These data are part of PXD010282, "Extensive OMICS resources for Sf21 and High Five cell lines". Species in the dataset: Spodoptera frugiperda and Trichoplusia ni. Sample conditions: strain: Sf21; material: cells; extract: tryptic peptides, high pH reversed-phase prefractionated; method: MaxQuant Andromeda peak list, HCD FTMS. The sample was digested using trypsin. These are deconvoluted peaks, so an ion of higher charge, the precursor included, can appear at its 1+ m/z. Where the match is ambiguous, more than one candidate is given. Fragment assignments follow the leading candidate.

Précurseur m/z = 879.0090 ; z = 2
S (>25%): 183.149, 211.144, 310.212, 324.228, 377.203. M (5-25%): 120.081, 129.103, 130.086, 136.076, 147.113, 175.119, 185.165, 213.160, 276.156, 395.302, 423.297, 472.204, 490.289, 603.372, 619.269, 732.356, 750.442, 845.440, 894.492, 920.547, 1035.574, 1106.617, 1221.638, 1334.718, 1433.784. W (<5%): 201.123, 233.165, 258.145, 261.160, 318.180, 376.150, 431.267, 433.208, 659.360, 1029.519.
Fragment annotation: {"120.08": "Imm-F", "129.10": "y1-18", "130.09": "y1-17", "147.11": "y1", "183.15": "a2", "185.17": "internal LV-28", "211.14": "b2", "213.16": "internal LV", "233.17": "internal LF-28", "258.15": "y2-18", "261.16": "internal LF", "276.16": "y2", "310.21": "internal PLV", "318.18": "internal GLF", "324.23": "b3", "377.20": "y3", "395.30": "a4", "423.30": "b4", "431.27": "internal GLFL", "433.21": "internal DGLF", "490.29": "y4", "603.37": "y5", "750.44": "y6", "894.49": "b9", "920.55": "y8", "1035.57": "y9", "1106.62": "y10", "1221.64": "y11", "1334.72": "y12", "1433.78": "y13"}
Candidate: IPLVIDADGLFLITEK
Assignment confidence: 0.99
PTMs: none | Formula: C83H137N17O24 | Share of listed intensity explained: 88% | Bond coverage: 14 of 15 | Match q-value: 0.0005 | Neutral mass: 1756.003 Da | Residues whose order the peaks leave open: I1-P2